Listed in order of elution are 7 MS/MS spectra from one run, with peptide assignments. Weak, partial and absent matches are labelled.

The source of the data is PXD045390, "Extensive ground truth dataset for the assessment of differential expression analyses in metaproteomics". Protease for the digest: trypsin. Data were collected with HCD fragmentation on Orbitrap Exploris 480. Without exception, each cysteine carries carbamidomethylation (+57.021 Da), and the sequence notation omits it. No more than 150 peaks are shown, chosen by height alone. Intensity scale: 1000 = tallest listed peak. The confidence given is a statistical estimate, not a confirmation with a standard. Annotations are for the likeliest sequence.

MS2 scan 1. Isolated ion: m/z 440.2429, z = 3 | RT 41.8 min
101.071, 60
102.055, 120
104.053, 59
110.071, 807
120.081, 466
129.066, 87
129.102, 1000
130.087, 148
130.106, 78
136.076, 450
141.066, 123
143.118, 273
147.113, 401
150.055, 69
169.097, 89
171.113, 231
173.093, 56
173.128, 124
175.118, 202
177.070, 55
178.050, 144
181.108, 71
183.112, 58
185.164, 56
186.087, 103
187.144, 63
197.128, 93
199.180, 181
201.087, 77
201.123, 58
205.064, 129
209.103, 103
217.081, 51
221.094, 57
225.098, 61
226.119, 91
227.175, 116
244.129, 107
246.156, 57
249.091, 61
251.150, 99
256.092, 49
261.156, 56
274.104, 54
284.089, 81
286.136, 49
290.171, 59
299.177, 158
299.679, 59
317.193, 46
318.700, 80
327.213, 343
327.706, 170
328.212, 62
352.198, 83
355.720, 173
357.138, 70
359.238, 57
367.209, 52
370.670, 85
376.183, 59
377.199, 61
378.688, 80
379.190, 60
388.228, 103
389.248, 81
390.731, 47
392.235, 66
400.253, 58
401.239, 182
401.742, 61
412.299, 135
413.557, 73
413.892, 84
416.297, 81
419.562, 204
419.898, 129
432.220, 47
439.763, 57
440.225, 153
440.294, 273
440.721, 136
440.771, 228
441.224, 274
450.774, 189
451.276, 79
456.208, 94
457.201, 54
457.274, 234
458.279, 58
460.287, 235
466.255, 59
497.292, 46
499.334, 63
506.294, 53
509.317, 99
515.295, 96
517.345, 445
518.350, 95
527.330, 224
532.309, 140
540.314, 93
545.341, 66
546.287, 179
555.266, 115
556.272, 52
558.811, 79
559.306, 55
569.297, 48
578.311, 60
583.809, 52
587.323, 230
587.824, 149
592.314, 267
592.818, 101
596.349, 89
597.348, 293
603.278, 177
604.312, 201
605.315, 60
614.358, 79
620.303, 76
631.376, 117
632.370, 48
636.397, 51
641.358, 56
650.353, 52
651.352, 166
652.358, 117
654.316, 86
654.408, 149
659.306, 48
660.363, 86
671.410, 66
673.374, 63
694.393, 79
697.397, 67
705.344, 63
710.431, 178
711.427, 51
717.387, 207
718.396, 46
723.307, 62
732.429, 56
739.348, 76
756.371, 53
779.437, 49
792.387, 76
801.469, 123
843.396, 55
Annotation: 104.053 -> immonium M, 120.081 -> b2-NH3^2+, 129.102 -> y1-H2O, 130.087 -> y1-NH3, 130.106 -> y1-H2O iso1, 147.113 -> y1, 327.213 -> b3, 400.253 -> y4, 457.274 -> y5, 458.279 -> y5 iso1, 499.334 -> a5, 509.317 -> b5-H2O, 527.330 -> b5, 540.314 -> y6-CH4SO, 596.349 -> b6-H2O, 604.312 -> y6, 605.315 -> y6 iso1, 614.358 -> b6, 641.358 -> y7-CH4SO, 697.397 -> b7-H2O, 792.387 -> y8
Suggested sequence: RVAISSTM(+15.99)GPGVK
Estimated probability: 0.99
Monoisotopic mass: 1317.7075 Da
Error: -0.5 ppm
Explained intensity: 21%
Cleavages seen: 7 of 12
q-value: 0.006
Measured neutral mass: 1317.707 Da
Residues whose order the peaks leave open: R1-A3, I4-S5, P10-V12
Probably co-isolated: AVLHTALR (2+, m/z 440.77): 171.113 -> b2, 175.118 -> y1, 359.238 -> y3, 460.287 -> y4, 597.348 -> y5, 710.431 -> y6

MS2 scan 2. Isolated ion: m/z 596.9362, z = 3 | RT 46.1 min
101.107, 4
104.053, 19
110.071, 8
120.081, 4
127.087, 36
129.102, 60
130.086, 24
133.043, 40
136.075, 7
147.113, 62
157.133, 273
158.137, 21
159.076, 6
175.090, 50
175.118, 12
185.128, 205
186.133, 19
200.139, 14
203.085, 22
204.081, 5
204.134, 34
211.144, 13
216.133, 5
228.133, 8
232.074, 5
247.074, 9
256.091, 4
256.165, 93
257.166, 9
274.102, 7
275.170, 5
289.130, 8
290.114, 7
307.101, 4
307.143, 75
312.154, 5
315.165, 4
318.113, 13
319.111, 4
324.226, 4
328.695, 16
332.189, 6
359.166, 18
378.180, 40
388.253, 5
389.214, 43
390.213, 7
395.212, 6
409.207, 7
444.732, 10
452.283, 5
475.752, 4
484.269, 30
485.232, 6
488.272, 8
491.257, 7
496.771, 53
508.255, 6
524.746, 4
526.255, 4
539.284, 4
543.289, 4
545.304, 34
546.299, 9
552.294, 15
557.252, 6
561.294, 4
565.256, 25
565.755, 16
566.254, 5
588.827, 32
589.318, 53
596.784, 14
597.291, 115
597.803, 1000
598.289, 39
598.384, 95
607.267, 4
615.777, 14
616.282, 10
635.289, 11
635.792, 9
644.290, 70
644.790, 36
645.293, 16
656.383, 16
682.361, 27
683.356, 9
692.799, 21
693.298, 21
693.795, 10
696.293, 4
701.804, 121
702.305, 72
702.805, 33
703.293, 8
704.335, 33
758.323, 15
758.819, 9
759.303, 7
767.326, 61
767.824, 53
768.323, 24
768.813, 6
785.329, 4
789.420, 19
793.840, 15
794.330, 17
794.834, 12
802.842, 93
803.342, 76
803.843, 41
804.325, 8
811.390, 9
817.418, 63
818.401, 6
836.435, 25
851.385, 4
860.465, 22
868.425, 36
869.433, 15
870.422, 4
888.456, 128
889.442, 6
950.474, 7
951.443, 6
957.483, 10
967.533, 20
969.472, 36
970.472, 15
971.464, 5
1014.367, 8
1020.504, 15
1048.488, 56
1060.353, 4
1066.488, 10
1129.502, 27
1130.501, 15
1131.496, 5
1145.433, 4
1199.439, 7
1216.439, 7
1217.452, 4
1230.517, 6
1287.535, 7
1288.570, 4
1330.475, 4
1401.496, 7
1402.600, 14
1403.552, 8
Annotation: 101.107 -> immonium K, 104.053 -> immonium M, 110.071 -> immonium H, 129.102 -> y1-H2O, 130.086 -> y1-NH3, 133.043 -> immonium C(cam), 147.113 -> y1, 157.133 -> a2, 158.137 -> a2 iso1, 159.076 -> GT internal, 175.090 -> AM-CO internal, 185.128 -> b2, 186.133 -> b2 iso1, 203.085 -> AM internal, 204.134 -> y2, 247.074 -> MD internal, 256.091 -> DGT-H2O internal, 256.165 -> b3, 257.166 -> b3 iso1, 274.102 -> DGT internal, 315.165 -> y3-NH3, 318.113 -> AMD internal, 332.189 -> y3, 389.214 -> y4, 390.213 -> y4 iso1, 545.304 -> y6, 565.256 -> y11^2+, 565.755 -> y11^2+ iso1, 566.254 -> y11^2+ iso2, 607.267 -> y12-NH3^2+, 615.777 -> y12^2+, 616.282 -> y12^2+ iso1, 635.289 -> y13-H2O^2+, 635.792 -> y13-H2O^2+ iso1, 644.290 -> y13^2+, 644.790 -> y13^2+ iso1, 645.293 -> y13^2+ iso2, 682.361 -> y7, 692.799 -> y14-H2O^2+, 693.298 -> y14-H2O^2+ iso1, 693.795 -> y14-H2O^2+ iso2, 701.804 -> y14^2+, 702.305 -> y14^2+ iso1, 702.805 -> y14^2+ iso2, 758.323 -> y15-H2O^2+, 758.819 -> y15-H2O^2+ iso1, 767.326 -> y15^2+, 767.824 -> y15^2+ iso1, 768.323 -> y15^2+ iso2, 793.840 -> y16-H2O^2+, 794.330 -> y16-NH3^2+, 794.834 -> y16-NH3^2+ iso1, 802.842 -> y16^2+, 803.342 -> y16^2+ iso1, 803.843 -> y16^2+ iso2, 868.425 -> y9, 869.433 -> y9 iso1, 969.472 -> y10, 970.472 -> y10 iso1, 1129.502 -> y11, 1130.501 -> y11 iso1, 1131.496 -> y11 iso2, 1402.600 -> y14
Suggested sequence: ALAMDGTCTGEHGVGQGK
Estimated probability: 0.99
Monoisotopic mass: 1787.7931 Da
Error: -3.5 ppm
Explained intensity: 47%
Cleavages seen: 14 of 17
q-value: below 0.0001
Measured neutral mass: 1787.787 Da
Residues whose order the peaks leave open: A1-L2, G10-E11, G13-V14
Probably co-isolated: SDRPTFIACK (2+, m/z 597.80): 307.143 -> y2, 359.166 -> b3, 378.180 -> y3, 704.335 -> b6, 817.418 -> b7, 836.435 -> y7, 888.456 -> b8, 1048.488 -> b9

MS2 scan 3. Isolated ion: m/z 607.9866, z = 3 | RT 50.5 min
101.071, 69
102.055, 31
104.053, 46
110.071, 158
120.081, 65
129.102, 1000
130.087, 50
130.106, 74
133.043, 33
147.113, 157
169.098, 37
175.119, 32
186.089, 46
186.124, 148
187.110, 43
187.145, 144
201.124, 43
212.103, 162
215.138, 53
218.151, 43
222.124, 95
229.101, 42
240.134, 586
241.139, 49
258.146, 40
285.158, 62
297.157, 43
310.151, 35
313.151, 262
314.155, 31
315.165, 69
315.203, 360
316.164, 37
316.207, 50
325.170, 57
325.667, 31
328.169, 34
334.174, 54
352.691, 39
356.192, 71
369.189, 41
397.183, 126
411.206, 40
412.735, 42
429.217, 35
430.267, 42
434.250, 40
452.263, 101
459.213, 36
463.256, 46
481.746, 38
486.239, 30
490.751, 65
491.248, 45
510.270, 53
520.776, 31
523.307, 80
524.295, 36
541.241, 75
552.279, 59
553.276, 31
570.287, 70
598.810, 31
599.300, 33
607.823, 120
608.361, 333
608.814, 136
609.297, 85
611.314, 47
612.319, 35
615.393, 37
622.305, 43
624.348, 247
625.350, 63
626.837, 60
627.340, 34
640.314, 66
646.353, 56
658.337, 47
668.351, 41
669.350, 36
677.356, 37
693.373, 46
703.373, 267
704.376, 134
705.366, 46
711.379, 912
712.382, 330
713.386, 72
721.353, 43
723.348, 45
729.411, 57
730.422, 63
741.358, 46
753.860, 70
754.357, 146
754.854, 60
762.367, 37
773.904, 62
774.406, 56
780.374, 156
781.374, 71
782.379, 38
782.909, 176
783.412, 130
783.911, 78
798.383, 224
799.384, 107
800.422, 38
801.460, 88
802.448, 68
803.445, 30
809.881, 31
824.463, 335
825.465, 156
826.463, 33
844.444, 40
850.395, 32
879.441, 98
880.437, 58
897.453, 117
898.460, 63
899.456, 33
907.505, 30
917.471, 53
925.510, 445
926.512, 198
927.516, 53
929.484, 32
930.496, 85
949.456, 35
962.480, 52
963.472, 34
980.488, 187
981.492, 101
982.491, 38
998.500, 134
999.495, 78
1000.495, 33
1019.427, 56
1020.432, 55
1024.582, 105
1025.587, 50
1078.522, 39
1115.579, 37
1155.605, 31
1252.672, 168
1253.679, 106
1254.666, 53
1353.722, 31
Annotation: 102.055 -> a1, 104.053 -> immonium M, 110.071 -> immonium H, 129.102 -> y1-H2O, 130.087 -> y1-NH3, 130.106 -> y1-H2O iso1, 147.113 -> y1, 169.098 -> b3-H2O^2+, 187.145 -> TL-CO internal, 201.124 -> y2-NH3, 212.103 -> PN internal, 215.138 -> TL internal, 218.151 -> y2, 229.101 -> PM internal, 240.134 -> b2-H2O, 241.139 -> b2-H2O iso1, 258.146 -> b2, 310.151 -> TAH internal, 313.151 -> PNT internal, 314.155 -> PNT internal iso1, 315.203 -> y3, 316.207 -> y3 iso1, 325.170 -> b6-H2O^2+, 325.667 -> b6-NH3^2+, 328.169 -> PMV internal, 334.174 -> b6^2+, 356.192 -> y7^2+, 397.183 -> STAH internal, 412.735 -> y8^2+, 429.217 -> TPMV internal, 434.250 -> y4-H2O, 452.263 -> y4, 463.256 -> y9^2+, 490.751 -> b9-H2O^2+, 491.248 -> b9-H2O^2+ iso1, 523.307 -> y5, 541.241 -> PNTPM internal, 552.279 -> b5-H2O, 570.287 -> b5, 624.348 -> y6, 625.350 -> y6 iso1, 626.837 -> y12^2+, 627.340 -> y12^2+ iso1, 640.314 -> PNTPMV internal, 668.351 -> y13-H2O^2+, 677.356 -> y13^2+, 693.373 -> y7-H2O, 711.379 -> y7, 712.382 -> y7 iso1, 713.386 -> y7 iso2, 773.904 -> y15-H2O^2+, 774.406 -> y15-H2O^2+ iso1, 780.374 -> b7-H2O, 781.374 -> b7-H2O iso1, 782.379 -> b7-H2O iso2, 782.909 -> y15^2+, 783.412 -> y15^2+ iso1, 783.911 -> y15^2+ iso2, 798.383 -> b7, 799.384 -> b7 iso1, 824.463 -> y8, 825.465 -> y8 iso1, 826.463 -> y8 iso2, 879.441 -> b8-H2O, 880.437 -> b8-H2O iso1, 897.453 -> b8, 898.460 -> b8 iso1, 899.456 -> b8 iso2, 907.505 -> y9-H2O, 925.510 -> y9, 926.512 -> y9 iso1, 927.516 -> y9 iso2, 980.488 -> b9-H2O, 981.492 -> b9-H2O iso1, 982.491 -> b9-H2O iso2, 998.500 -> b9, 999.495 -> b9 iso1, 1000.495 -> b9 iso2, 1024.582 -> y10, 1025.587 -> y10 iso1, 1155.605 -> y11, 1252.672 -> y12, 1253.679 -> y12 iso1, 1353.722 -> y13
Suggested sequence: EKPNTPMVTLSTAHPAK
Estimated probability: 0.99
Monoisotopic mass: 1820.9455 Da
Error: -4.1 ppm
Explained intensity: 71%
Cleavages seen: 14 of 16
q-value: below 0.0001
Measured neutral mass: 1820.938 Da
Residues whose order the peaks leave open: E1-K2, P3-N4

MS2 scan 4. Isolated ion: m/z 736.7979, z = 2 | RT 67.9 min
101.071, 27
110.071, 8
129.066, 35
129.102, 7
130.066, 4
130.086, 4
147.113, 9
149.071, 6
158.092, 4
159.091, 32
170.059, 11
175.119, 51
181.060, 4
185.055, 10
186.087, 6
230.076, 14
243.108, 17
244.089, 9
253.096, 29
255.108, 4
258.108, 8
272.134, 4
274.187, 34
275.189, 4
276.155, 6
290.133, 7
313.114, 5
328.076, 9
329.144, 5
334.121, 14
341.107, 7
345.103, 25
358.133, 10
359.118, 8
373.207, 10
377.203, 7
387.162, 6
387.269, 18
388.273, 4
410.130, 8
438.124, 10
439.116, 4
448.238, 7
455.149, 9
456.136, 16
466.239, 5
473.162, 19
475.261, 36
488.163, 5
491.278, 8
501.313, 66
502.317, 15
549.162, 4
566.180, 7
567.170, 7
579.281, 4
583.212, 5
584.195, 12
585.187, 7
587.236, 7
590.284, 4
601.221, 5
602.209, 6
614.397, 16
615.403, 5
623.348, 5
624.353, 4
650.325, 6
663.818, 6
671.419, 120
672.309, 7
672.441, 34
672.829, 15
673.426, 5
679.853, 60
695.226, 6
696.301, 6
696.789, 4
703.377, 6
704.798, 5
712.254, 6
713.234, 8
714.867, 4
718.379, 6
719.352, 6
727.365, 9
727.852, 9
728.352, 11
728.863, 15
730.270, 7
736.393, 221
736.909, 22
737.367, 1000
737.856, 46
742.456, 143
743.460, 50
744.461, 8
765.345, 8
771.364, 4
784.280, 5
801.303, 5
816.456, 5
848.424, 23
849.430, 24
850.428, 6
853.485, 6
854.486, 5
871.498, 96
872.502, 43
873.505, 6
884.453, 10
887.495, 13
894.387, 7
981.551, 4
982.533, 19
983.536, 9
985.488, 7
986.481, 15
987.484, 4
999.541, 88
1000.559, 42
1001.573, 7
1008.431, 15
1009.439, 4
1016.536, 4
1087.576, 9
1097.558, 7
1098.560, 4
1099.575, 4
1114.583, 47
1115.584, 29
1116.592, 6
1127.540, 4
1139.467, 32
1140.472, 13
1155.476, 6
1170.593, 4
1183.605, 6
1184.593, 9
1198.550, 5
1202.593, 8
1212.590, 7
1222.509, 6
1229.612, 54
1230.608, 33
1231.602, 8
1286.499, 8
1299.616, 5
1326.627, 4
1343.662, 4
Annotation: 129.102 -> y1-H2O, 130.086 -> y1-NH3, 147.113 -> y1, 159.091 -> immonium W, 276.155 -> y2, 334.121 -> b2, 377.203 -> y3, 448.238 -> y4, 579.281 -> y5, 704.798 -> parent-CH4SO^2+, 765.345 -> y7, 894.387 -> y8, 1008.431 -> y9, 1009.439 -> y9 iso1, 1139.467 -> y10, 1140.472 -> y10 iso1, 1222.509 -> y11-CH4SO, 1286.499 -> y11
Suggested sequence: WM(+15.99)MNEDAMATEK
Estimated probability: 0.90
Monoisotopic mass: 1471.5782 Da
Error: +2.1 ppm
Explained intensity: 5%
Cleavages seen: 10 of 11
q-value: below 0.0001
Measured neutral mass: 1471.581 Da
Residues whose order the peaks leave open: D6-A7
Probably co-isolated: GANDDQEAGINIVR (2+, m/z 736.36): 129.066 -> b2, 175.119 -> y1, 243.108 -> b3, 274.187 -> y2, 358.133 -> b4, 387.269 -> y3, 473.162 -> b5, 501.313 -> y4, 601.221 -> b6, 614.397 -> y5, 671.419 -> y6, 742.456 -> y7, 801.303 -> b8, 871.498 -> y8, 1114.583 -> y10, 1229.612 -> y11, 1343.662 -> y12

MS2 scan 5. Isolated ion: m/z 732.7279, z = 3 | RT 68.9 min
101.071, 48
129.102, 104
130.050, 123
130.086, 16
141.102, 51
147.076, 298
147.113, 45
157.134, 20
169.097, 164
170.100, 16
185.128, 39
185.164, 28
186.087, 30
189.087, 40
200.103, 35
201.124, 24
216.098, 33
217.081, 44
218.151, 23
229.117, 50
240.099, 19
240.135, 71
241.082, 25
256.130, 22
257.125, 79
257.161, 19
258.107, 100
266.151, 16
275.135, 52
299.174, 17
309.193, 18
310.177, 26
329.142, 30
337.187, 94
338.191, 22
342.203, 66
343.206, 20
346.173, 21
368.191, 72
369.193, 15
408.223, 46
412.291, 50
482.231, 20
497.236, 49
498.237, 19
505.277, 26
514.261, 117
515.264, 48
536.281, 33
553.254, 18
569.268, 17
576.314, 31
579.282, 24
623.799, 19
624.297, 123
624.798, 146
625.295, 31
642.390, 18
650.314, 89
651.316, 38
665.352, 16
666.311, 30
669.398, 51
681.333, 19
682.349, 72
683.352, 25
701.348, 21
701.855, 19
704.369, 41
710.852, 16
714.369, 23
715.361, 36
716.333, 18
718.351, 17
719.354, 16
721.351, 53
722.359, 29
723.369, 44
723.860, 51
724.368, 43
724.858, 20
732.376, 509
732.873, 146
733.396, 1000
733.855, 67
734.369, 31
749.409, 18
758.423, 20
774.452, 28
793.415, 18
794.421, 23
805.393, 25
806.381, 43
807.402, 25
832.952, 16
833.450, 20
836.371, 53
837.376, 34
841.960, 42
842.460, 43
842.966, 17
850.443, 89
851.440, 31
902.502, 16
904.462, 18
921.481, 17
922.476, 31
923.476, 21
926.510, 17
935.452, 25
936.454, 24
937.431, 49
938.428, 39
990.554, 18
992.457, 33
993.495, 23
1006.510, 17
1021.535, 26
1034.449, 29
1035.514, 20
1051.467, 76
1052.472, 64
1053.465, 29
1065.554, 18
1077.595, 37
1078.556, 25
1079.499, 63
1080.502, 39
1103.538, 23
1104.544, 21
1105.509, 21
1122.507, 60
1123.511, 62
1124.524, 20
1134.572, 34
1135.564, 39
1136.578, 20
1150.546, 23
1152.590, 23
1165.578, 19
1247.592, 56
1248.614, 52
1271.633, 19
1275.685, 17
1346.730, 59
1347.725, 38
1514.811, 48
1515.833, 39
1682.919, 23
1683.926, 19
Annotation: 101.071 -> immonium Q, 130.050 -> y1-NH3, 147.076 -> y1, 185.164 -> a2, 240.135 -> APA internal, 257.125 -> y2-H2O, 258.107 -> y2-NH3, 266.151 -> APP internal, 275.135 -> y2, 329.142 -> y3-NH3, 337.187 -> APAP internal, 338.191 -> APAP internal iso1, 346.173 -> y3, 368.191 -> PAAQ internal, 369.193 -> PAAQ internal iso1, 408.223 -> PAPAA internal, 412.291 -> b4, 497.236 -> y5-NH3, 498.237 -> y5-NH3 iso1, 505.277 -> PAPAPA internal, 514.261 -> y5, 515.264 -> y5 iso1, 536.281 -> PAPAAQ internal, 579.282 -> PPPATD internal, 665.352 -> b14-NH3^2+, 682.349 -> y7, 683.352 -> y7 iso1, 749.409 -> b16-NH3^2+, 832.952 -> b18-H2O^2+, 833.450 -> b18-NH3^2+, 841.960 -> b18^2+, 842.460 -> b18^2+ iso1, 842.966 -> b18^2+ iso2, 850.443 -> y9, 851.440 -> y9 iso1, 904.462 -> y10-NH3, 921.481 -> y10, 990.554 -> b10, 1077.595 -> b11, 1275.685 -> b13, 1346.730 -> b14, 1347.725 -> b14 iso1, 1514.811 -> b16, 1682.919 -> b18, 1683.926 -> b18 iso1
Suggested sequence: VIKAPPPATDSPTAPAPAPAAQQ
Estimated probability: 0.90
Monoisotopic mass: 2195.1586 Da
Error: +1.5 ppm
Explained intensity: 29%
Cleavages seen: 10 of 22
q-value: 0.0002
Measured neutral mass: 2195.162 Da
Residues whose order the peaks leave open: V1-A4, P5-D10, P12-T13, P15-A16, P17-A18, P19-A20

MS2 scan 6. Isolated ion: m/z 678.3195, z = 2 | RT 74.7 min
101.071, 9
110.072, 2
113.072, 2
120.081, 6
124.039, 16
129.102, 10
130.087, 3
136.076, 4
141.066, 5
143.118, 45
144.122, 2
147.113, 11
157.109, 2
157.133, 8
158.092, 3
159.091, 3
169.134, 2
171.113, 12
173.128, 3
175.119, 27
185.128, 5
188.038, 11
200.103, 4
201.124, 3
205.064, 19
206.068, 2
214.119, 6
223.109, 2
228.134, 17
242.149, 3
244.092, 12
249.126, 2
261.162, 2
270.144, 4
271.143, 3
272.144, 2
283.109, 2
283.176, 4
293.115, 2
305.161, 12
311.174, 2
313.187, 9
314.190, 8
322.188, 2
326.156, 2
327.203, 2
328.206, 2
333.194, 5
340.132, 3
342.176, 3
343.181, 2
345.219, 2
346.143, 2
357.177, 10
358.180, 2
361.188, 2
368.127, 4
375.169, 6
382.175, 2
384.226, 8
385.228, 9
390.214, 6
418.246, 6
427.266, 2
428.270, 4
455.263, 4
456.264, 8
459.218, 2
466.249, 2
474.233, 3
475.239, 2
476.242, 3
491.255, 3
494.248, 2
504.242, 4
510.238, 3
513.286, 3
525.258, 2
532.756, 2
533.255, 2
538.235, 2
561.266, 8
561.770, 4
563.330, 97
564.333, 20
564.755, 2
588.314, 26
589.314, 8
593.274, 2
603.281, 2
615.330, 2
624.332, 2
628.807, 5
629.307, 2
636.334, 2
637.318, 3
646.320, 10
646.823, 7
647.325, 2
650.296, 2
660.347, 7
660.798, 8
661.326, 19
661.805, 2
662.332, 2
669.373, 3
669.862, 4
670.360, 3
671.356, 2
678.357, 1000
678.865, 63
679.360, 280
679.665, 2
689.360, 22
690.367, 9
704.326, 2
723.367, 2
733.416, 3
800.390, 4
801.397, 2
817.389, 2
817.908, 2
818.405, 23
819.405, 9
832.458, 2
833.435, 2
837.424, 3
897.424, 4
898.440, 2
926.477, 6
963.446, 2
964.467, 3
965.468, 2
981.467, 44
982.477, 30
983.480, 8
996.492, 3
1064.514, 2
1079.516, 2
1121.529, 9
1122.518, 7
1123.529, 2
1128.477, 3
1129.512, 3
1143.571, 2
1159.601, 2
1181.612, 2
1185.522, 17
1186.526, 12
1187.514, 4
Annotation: 129.102 -> y1-H2O, 130.087 -> y1-NH3, 136.076 -> immonium Y, 143.118 -> a2, 144.122 -> a2 iso1, 147.113 -> y1, 159.091 -> immonium W, 171.113 -> b2, 228.134 -> b3, 311.174 -> b4-CH4SO, 333.194 -> y2, 357.177 -> TPTG internal, 358.180 -> TPTG internal iso1, 368.127 -> GM(+15.99)Y internal, 375.169 -> b4, 390.214 -> y3, 474.233 -> y4-NH3, 510.238 -> a5, 532.756 -> y9-CH4SO^2+, 533.255 -> y9-CH4SO^2+ iso1, 538.235 -> b5, 564.755 -> y9^2+, 588.314 -> y5, 589.314 -> y5 iso1, 603.281 -> b6-CH4SO, 646.320 -> parent-CH4SO^2+, 646.823 -> parent-CH4SO^2+ iso1, 647.325 -> parent-CH4SO^2+ iso2, 689.360 -> y6, 690.367 -> y6 iso1, 704.326 -> b7-CH4SO, 800.390 -> y7-H2O, 801.397 -> y7-H2O iso1, 818.405 -> y7, 819.405 -> y7 iso1, 981.467 -> y8, 982.477 -> y8 iso1, 983.480 -> y8 iso2, 1121.529 -> y10-CH4SO, 1185.522 -> y10, 1186.526 -> y10 iso1
Suggested sequence: GIGM(+15.99)YETPTGWK
Estimated probability: 0.99
Monoisotopic mass: 1354.6227 Da
Error: +1.3 ppm
Explained intensity: 17%
Cleavages seen: 9 of 11
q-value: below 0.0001
Measured neutral mass: 1354.624 Da
Residues whose order the peaks leave open: G1-I2, P8-T9

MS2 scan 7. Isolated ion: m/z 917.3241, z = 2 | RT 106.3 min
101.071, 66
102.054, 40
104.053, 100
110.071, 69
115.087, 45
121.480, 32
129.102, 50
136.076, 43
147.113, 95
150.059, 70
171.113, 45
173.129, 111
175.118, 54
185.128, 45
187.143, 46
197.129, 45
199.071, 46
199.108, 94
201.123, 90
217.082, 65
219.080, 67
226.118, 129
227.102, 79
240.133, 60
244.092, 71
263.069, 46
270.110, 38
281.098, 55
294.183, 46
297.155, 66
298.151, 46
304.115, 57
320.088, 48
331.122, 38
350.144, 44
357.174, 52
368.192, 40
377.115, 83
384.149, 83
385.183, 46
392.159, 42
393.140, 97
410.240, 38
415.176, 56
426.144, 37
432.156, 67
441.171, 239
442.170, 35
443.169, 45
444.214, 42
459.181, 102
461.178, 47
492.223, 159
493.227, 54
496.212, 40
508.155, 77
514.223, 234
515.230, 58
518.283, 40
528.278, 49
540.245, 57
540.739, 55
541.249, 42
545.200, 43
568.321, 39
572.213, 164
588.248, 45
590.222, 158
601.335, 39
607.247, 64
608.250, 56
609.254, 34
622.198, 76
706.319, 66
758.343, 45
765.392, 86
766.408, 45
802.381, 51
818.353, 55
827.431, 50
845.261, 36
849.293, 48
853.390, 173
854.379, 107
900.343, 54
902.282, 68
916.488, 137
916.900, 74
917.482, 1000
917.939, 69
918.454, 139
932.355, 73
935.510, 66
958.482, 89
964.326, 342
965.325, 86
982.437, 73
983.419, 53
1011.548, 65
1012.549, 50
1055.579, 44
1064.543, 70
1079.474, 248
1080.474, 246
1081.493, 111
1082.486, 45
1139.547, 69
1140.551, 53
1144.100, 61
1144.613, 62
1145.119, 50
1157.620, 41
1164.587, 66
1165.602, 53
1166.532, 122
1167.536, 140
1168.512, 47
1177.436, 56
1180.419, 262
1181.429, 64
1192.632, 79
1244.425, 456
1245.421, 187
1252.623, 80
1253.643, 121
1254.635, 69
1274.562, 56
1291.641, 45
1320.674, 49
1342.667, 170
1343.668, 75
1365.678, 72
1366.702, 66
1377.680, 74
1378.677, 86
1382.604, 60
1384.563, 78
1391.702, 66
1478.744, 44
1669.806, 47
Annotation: 102.054 -> a1, 104.053 -> immonium M, 150.059 -> y1, 199.071 -> b2-H2O, 217.082 -> b2, 270.110 -> b3-H2O, 281.098 -> y2, 320.088 -> GM(+15.99)D internal, 384.149 -> b5-H2O, 441.171 -> b6-H2O, 459.181 -> b6, 572.213 -> b7-H2O, 590.222 -> b7, 845.261 -> y8, 902.282 -> y9, 932.355 -> b11, 1177.436 -> b14, 1180.419 -> y13-CH4SO, 1181.429 -> y13-CH4SO iso1, 1244.425 -> y13, 1245.421 -> y13 iso1
Suggested sequence: ESAGGGMPGGMGGMGGM(+15.99)DMM
Estimated probability: 0.75
Competing matches: ESAGGGMPGGMGGM(+15.99)GGMDMM, 0.15
Measured neutral mass: 1832.634 Da
Probably co-isolated: LSGADAIHPGYGLLSESPEFVDACNK (3+, m/z 916.44): 147.113 -> y1, 201.123 -> b2, 492.223 -> y4, 607.247 -> y5, 706.319 -> y6, 765.392 -> b8, 853.390 -> y7, 1079.474 -> y9, 1139.547 -> b12, 1252.623 -> b13